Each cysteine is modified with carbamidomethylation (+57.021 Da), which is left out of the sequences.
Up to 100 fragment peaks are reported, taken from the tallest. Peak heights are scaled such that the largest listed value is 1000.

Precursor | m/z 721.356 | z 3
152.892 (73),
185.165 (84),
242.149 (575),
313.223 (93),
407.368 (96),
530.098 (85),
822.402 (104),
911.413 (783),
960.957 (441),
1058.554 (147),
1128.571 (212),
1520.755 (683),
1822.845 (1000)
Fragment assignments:
1128.571 → y10+
1520.755 → y14+
911.413 → y17++
960.957 → y18++
242.149 → b3+
Candidate: AGLVGEDGPTHAGSFDISYLR
Estimated probability: 0.60

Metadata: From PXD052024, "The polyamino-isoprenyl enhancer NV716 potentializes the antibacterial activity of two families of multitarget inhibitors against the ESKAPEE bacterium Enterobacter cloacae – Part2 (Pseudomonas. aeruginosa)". Species of origin: Pseudomonas aeruginosa BWHPSA046. Experimental condition: strain: PAO1; material: total cell lysate; extract: streptavidin enrichment of desthiobiotin-clicked proteins. Protein cleavage by trypsin. Recorded on Q Exactive Plus. Multiply charged fragments may be listed at their singly charged m/z, since the data were charge-deconvoluted.